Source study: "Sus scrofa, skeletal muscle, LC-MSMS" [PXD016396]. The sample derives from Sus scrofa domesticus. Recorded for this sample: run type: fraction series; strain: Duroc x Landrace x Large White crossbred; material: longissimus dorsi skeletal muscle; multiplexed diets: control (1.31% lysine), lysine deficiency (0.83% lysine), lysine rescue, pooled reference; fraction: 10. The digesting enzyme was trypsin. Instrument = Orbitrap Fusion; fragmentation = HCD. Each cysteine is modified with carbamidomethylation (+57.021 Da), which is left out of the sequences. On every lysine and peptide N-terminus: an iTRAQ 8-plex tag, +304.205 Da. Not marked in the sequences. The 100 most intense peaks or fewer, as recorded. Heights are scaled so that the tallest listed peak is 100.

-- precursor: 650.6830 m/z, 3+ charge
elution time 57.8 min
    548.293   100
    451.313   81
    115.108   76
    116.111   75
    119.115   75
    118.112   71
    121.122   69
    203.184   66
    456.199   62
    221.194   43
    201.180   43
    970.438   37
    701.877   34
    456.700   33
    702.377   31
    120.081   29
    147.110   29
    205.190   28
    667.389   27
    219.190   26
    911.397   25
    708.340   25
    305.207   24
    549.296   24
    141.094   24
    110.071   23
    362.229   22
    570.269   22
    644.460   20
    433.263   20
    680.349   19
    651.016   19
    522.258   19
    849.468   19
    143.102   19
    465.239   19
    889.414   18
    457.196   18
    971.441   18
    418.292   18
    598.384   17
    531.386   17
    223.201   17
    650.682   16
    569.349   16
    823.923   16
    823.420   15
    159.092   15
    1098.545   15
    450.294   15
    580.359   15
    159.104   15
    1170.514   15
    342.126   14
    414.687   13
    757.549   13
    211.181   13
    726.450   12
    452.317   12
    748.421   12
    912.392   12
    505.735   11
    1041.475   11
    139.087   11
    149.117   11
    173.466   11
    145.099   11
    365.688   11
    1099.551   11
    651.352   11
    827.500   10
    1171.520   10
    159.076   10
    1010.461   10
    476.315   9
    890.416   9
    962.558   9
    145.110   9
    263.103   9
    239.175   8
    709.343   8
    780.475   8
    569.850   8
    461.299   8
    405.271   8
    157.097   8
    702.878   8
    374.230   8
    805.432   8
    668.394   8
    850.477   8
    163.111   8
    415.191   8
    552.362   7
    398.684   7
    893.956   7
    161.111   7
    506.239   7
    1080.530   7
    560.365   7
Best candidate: GADPEDVITGAFK, carrying a sodium ion in place of a proton (+21.982 Da) at an undetermined site 0.90
Measured neutral mass: 1949.027 Da
Fragment annotation:
m/z 115.108: reporter ion
m/z 116.111: reporter ion
m/z 118.112: reporter ion
m/z 119.115: reporter ion
m/z 121.122: reporter ion
m/z 305.207: cleaved tag
m/z 342.126: int(DPE)
m/z 362.229: b1
m/z 405.271: a2
m/z 433.263: b2
m/z 451.313: y1
m/z 452.317: y1+i
m/z 548.293: b3
m/z 549.296: b3+i
m/z 598.384: y2
m/z 650.682: precursor^3
m/z 651.016: precursor^3+i
m/z 651.352: precursor^3+2i
m/z 701.877: y10^2
m/z 702.377: y10^2+i
m/z 702.878: y10^2+2i
m/z 726.450: y4
m/z 827.500: y5
m/z 911.397: b6
m/z 1010.461: b7